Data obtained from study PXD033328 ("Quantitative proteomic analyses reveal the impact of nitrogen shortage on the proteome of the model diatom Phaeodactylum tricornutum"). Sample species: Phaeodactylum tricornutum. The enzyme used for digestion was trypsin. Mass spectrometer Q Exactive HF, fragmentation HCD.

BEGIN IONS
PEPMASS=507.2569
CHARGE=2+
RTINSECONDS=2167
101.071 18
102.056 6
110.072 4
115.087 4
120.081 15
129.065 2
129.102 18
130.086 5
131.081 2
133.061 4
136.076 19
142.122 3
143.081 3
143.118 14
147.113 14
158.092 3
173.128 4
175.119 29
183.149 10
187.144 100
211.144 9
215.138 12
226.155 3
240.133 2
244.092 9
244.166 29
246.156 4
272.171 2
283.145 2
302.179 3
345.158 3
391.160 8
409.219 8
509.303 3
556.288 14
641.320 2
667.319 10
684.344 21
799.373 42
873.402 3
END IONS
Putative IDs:
- TLDQFYAR, very strong
Calculated mass: 1012.4978 Da
Precursor mass error: +1.4 ppm
Explained intensity: 67%
From protein: Vacuolar proton pump subunit B (PHATRDRAFT_24978, B7FQQ8)
Protein positions: 484-491
Measured neutral mass: 1012.499 Da
Fragment matches: imm(Q) at 101.071; imm(F) at 120.081; imm(Y) at 136.076; y1-NH3 at 158.092; y1 at 175.119; a2 at 187.144; b2 at 215.138; internal-DQ at 244.092; y2 at 246.156; internal-DQF at 391.160; y3 at 409.219; y4 at 556.288; y5-NH3 at 667.319; y5 at 684.344; y6 at 799.373